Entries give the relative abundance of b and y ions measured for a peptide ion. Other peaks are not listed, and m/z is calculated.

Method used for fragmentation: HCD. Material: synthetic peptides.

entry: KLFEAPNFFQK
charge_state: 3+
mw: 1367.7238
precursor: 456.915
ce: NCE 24
Peak m/z     Intensity    Annotation
147.113      80           y1
242.186      30           b2
259.652      50           b4^2
275.171      60           y2
285.158      70           y4^2
295.171      20           b5^2
343.697      30           b6^2
389.255      80           b3
390.706      1000         y6^2
400.719      20           b7^2
422.240      310          y3
426.224      60           y7^2
474.253      30           b8^2
518.297      540          b4
569.308      400          y4
589.334      980          b5
683.351      330          y5
686.387      30           b6
780.404      350          y6
800.430      210          b7
851.441      20           y7
947.499      40           b8

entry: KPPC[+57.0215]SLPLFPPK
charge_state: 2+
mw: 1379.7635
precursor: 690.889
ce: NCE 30
Peak m/z     Intensity    Annotation
147.113      120          y1
226.155      110          b2
244.166      140          y2
323.208      50           b3
341.218      900          y3
390.707      20           b7^2
488.287      40           y4
520.784      10           b9^2
569.310      10           b10^2
578.315      130          y10^2
626.842      1000         y11^2
683.354      40           b6
698.424      60           y6
893.491      90           b8
1040.560     470          b9
1058.570     50           y9
1137.613     20           b10
1155.623     300          y10
1252.676     60           y11

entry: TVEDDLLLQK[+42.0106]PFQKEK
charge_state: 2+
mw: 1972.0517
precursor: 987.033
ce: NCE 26
Peak m/z     Intensity    Annotation
147.113      30           y1
201.123      150          b2
276.155      100          y2
330.166      40           b3
404.250      130          y3
445.193      90           b4
532.309      40           y4
560.220      150          b5
650.885      40           y10^2
673.304      190          b6
707.427      130          y11^2
764.940      150          y12^2
776.430      1000         y6
786.388      240          b7
822.454      170          y13^2
886.975      430          y14^2
899.472      150          b8
946.536      530          y7
1027.531     90           b9
1074.594     490          y8
1187.678     810          y9
1197.636     210          b10
1300.762     400          y10
1413.846     110          y11
1528.873     30           y12
1643.900     40           y13
1772.943     30           y14

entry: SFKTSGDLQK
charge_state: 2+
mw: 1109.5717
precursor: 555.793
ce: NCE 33
Peak m/z     Intensity    Annotation
147.113      220          y1
235.108      80           b2
275.171      130          y2
363.203      50           b3
388.255      180          y3
438.743      310          y8^2
464.250      130          b4
503.282      50           y4
512.277      50           y9^2
551.282      20           b5
560.304      120          y5
608.304      20           b6
647.336      410          y6
723.331      160          b7
748.384      1000         y7
836.415      70           b8
876.479      360          y8
964.473      40           b9

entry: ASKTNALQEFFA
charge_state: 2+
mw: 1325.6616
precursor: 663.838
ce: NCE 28
Peak m/z     Intensity    Annotation
159.076      30           b2
237.123      1000         y2
287.171      40           b3
343.695      20           b7^2
384.192      110          y3
388.219      40           b4
407.725      120          b8^2
472.246      400          b9^2
502.262      80           b5
513.234      50           y4
545.780      130          b10^2
573.299      160          b6
619.314      30           b11^2
641.293      80           y5
686.383      260          b7
754.377      30           y6
814.442      190          b8
825.414      10           y7
943.484      490          b9
1040.505     10           y9
1090.553     490          b10
1168.600     20           y10

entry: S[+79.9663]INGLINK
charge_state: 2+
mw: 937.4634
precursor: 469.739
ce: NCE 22
Peak m/z     Intensity    Annotation
147.113      70           y1
244.166      10           y4^2
261.156      160          y2
281.090      80           b2
329.698      120          y6^2
374.240      150          y3
386.240      20           y7^2
395.133      30           b3
452.154      20           b4
487.324      60           y4
544.345      530          y5
565.238      20           b5
658.388      1000         y6
771.472      40           y7

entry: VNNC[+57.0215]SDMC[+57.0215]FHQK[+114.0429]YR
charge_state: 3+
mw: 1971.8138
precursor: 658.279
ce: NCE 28
Peak m/z     Intensity    Annotation
175.119      110          y1
214.119      330          b2
328.162      70           b3
338.182      70           y2
496.757      60           y6^2
576.772      90           y7^2
580.320      50           y3
642.292      230          y8^2
699.806      270          y9^2
708.379      160          y4
743.322      740          y10^2
823.337      710          y11^2
845.438      130          y5
880.359      1000         y12^2
937.380      490          y13^2
992.506      80           y6